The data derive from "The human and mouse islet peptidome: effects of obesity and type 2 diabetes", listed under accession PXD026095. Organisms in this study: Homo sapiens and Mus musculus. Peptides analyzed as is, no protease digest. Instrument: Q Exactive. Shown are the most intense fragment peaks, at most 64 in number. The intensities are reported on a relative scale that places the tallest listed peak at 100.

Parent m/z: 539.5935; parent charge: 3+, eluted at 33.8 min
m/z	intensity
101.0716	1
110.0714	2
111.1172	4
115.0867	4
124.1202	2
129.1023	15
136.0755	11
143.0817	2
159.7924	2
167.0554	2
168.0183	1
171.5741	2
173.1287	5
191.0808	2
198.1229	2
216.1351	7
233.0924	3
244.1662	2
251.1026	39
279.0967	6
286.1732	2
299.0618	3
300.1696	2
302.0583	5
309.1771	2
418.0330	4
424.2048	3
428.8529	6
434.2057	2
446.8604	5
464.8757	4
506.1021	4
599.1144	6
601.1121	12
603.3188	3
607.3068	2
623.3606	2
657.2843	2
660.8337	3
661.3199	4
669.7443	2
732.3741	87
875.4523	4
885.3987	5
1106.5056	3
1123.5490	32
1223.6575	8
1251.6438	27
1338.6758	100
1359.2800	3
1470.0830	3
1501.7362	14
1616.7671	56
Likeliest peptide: DYSKYLDSRRAQD (prob. 99%)
Modified residues: none; Matched intensity: 74%; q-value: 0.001; Neutral mass: 1615.759 Da; Order not fixed by the main ion series: S8-D13
Fragment annotation:
732.3741: y6
424.2048: y7++
1123.5490: y9
1251.6438: y10
1338.6758: y11
1501.7362: y12
279.0967: b2
657.2843: b5
885.3987: b7
660.8337: y11-H2O++
251.1026: a2
1616.7671: precursor
198.1229: int(SK-H2O)
216.1351: int(SK)
101.0716: Imm-Q
136.0755: Imm-Y